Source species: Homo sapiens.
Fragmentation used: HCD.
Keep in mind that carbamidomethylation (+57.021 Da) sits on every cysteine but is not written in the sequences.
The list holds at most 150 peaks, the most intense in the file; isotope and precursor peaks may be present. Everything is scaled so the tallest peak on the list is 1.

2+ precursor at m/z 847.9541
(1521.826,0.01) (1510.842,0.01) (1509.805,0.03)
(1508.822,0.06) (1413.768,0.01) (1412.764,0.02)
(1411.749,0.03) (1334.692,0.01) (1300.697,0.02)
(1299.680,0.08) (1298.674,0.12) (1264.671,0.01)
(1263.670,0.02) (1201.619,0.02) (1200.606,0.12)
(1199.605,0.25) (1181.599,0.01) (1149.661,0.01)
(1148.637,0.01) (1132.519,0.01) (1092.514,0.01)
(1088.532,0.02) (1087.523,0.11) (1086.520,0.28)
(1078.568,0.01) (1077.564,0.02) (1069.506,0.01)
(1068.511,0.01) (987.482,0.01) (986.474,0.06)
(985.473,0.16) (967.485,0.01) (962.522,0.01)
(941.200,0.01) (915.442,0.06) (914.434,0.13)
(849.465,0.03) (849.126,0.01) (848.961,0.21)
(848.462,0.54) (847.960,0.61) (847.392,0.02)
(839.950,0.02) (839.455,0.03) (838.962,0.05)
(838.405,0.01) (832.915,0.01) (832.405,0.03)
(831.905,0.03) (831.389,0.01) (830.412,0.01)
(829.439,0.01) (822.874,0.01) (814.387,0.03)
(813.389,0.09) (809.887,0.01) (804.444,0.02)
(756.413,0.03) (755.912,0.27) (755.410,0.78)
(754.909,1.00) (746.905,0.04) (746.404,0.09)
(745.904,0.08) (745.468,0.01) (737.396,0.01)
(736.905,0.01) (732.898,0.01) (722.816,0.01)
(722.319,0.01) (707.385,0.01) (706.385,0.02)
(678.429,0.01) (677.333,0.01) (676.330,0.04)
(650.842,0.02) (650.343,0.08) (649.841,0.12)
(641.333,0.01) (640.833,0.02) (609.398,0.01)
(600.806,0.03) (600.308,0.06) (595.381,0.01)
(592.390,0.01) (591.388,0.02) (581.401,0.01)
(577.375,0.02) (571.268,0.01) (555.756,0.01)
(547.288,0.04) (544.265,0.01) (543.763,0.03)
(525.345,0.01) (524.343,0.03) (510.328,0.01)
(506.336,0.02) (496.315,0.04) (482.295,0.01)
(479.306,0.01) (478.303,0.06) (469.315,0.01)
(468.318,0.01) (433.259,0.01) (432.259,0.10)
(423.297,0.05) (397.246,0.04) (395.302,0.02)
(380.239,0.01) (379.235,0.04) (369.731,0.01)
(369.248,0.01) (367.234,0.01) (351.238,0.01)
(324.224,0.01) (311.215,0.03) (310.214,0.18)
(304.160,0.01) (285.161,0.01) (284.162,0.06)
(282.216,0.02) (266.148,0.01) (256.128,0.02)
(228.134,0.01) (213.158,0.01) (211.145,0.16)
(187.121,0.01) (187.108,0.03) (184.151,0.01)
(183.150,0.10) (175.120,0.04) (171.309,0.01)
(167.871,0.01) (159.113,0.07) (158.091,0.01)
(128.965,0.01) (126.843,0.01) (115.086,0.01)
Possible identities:
- SVPIVLTATHEDKER 0.90
Mods: none; Theoretical neutral mass: 1693.8999 Da; Matched intensity: 93%; Neutral mass: 1693.894 Da
Ions assigned: 175.120 y(1) | 304.160 y(2) | 432.259 y(3) | 547.288 y(4) | 676.330 y(5) | 813.389 y(6) | 914.434 y(7) | 985.473 y(8) | 1086.520 y(9) | 543.763 y(9)^2 | 1199.605 y(10) | 600.308 y(10)^2 | 1298.674 y(11) | 649.841 y(11)^2 | 1411.749 y(12) | 706.385 y(12)^2 | 1508.822 y(13) | 754.909 y(13)^2 | 804.444 y(14)^2 | 187.108 b(2) | 284.162 b(3) | 397.246 b(4) | 496.315 b(5) | 609.398 b(6) | 1148.637 b(11) | 1263.670 b(12) | 158.091 y(1)-17 | 1068.511 y(9)-18 | 1181.599 y(10)-18 | 640.833 y(11)-18^2 | 745.904 y(13)-18^2 | 266.148 b(3)-18 | 379.235 b(4)-18 | 478.303 b(5)-18 | 591.388 b(6)-18 | 159.113 a(2) | 369.248 a(4) | 468.318 a(5) | 581.401 a(6) | 838.962 precursor-18^2 | 847.960 precursor^2 | 183.150 int PI-28 | 211.145 int PI | 310.214 int VPI | 423.297 int PIVL | 524.343 int PIVLT | 595.381 int PIVLTA | 184.151 int PI-28 iso1 | 311.215 int VPI iso1 | 380.239 b(4)-18 iso1 | 433.259 y(3) iso1 | 479.306 b(5)-18 iso1 | 525.345 int PIVLT iso1 | 544.265 y(9)^2 iso1 | 592.390 b(6)-18 iso1 | 600.806 y(10)^2 iso1 | 641.333 y(11)-18^2 iso1 | 650.343 y(11)^2 iso1 | 650.842 y(11)^2 iso2 | 677.333 y(5) iso1 | 746.404 y(13)-18^2 iso1 | 746.905 y(13)-18^2 iso2 | 755.410 y(13)^2 iso1 | 755.912 y(13)^2 iso2 | 756.413 y(13)^2 iso3 | 814.387 y(6) iso1 | 848.462 precursor^2 iso1 | 848.961 precursor^2 iso2 | 849.465 precursor^2 iso3 | 915.442 y(7) iso1 | 986.474 y(8) iso1 | 987.482 y(8) iso2 | 1069.506 y(9)-18 iso1 | 1087.523 y(9) iso1 | 1088.532 y(9) iso2 | 1200.606 y(10) iso1 | 1201.619 y(10) iso2 | 1264.671 b(12) iso1 | 1299.680 y(11) iso1 | 1412.764 y(12) iso1 | 1413.768 y(12) iso2